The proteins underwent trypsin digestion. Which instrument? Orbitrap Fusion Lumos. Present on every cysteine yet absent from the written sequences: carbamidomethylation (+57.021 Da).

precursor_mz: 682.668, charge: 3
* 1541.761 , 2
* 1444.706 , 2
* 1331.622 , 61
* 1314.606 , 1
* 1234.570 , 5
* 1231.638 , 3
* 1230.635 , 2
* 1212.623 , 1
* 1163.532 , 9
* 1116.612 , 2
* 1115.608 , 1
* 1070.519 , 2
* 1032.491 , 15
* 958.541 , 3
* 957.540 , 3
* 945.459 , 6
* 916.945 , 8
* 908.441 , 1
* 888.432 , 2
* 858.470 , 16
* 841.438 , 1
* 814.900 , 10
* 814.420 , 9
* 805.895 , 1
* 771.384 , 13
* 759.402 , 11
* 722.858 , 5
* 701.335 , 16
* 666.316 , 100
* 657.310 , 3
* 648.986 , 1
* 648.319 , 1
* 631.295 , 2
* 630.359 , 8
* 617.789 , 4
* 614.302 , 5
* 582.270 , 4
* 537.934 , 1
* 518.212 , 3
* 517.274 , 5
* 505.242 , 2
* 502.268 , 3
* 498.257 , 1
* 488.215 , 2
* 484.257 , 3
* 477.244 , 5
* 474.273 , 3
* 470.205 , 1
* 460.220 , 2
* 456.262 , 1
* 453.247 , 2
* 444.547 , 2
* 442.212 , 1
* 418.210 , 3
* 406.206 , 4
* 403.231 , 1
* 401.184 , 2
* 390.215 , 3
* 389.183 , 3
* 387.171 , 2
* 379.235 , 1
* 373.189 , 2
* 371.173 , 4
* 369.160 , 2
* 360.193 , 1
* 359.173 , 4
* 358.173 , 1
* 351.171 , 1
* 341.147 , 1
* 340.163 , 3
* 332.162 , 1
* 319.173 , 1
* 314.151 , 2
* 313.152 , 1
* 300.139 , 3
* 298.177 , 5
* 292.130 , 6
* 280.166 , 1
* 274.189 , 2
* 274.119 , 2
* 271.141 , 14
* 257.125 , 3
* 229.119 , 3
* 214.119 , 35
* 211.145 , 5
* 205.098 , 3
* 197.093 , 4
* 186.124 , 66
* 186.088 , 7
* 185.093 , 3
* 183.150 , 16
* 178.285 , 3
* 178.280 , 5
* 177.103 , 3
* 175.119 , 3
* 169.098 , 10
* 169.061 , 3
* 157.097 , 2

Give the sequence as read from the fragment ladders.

The precursor has m/z 682.668 and charge 3+, which gives a neutral mass of 2044.982 Da.

Starting from water plus a proton (19.018), the y series reads from the C-terminus:
y1 175.119: +156.101 = R
y3 319.173: +144.054 = a gap that may be G + S (this step gives no order)
y4 406.206: +87.033 = S
y5 477.244: +71.038 = A
y6 614.302: +137.058 = H
y7 701.335: +87.033 = S
y8 814.420: +113.085 = L/I
y9 945.459: +131.039 = M
y10 1032.491: +87.032 = S
y11 1163.532: +131.041 = M
y12 1234.570: +71.038 = A
y13 1331.622: +97.052 = P
y14 1444.706: +113.084 = L/I
y15 1541.761: +97.055 = P
How far from the last y ion to MH+? 504.23 = unidentified residues

Reading from the N-terminal end, the b series starts at a proton (1.007):
b2 214.119: +213.112 = a gap that may be G + R, or N + V (this step gives no order)
b3 271.141: +57.022 = G
b4 418.210: +147.069 = F
b5 505.242: +87.032 = S

What the steps support is <213.112>GFSPLPAMSMLSHAS<144.054>R; they leave the rest open. Read L as L or I.

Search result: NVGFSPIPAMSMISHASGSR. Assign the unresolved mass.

Gap 213.112 -> NV (213.111)
Gap 144.054 -> GS (144.053)
Peptide mass: 2044.982 Da (calculated).

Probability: 0.99
Annotation:
m/z 666.316: y13++
m/z 186.124: a2
m/z 1331.622: y13
m/z 214.119: b2
m/z 701.335: y7
m/z 183.150: internal-PI-CO
m/z 1032.491: y10
m/z 271.141: b3
m/z 771.384: y15++
m/z 169.098: internal-PA
m/z 814.900: y16++
m/z 1163.532: y11
m/z 814.420: y8
m/z 916.945: y18++
m/z 945.459: y9
m/z 292.130: internal-GFS
m/z 298.177: internal-SPI
m/z 477.244: y5
m/z 614.302: y6
m/z 211.145: internal-PI
m/z 722.858: y14++
m/z 1234.570: y12
m/z 582.270: y11++
m/z 406.206: y4
m/z 197.093: b2-NH3
m/z 617.789: y12++
m/z 518.212: internal-PAMSM
m/z 389.183: y4-NH3
m/z 185.093: internal-SP
m/z 657.310: y13-H2O++
m/z 205.098: internal-GF
m/z 300.139: internal-PAM
m/z 418.210: b4
m/z 390.215: a4
m/z 175.119: y1
m/z 177.103: internal-GF-CO
m/z 1541.761: y15
m/z 274.119: internal-GFS-H2O
m/z 387.171: internal-PAMS
m/z 488.215: b5-NH3
m/z 314.151: internal-FSP-H2O
m/z 1444.706: y14
m/z 505.242: b5
m/z 631.295: internal-PAMSMI
m/z 401.184: b4-NH3
m/z 888.432: y17++
m/z 460.220: y5-NH3
m/z 157.097: internal-VG
m/z 1314.606: y13-NH3
m/z 319.173: y3
m/z 805.895: y16-H2O++
m/z 280.166: internal-SPI-H2O
m/z 332.162: internal-FSP
m/z 379.235: internal-PIPA
m/z 351.171: y7++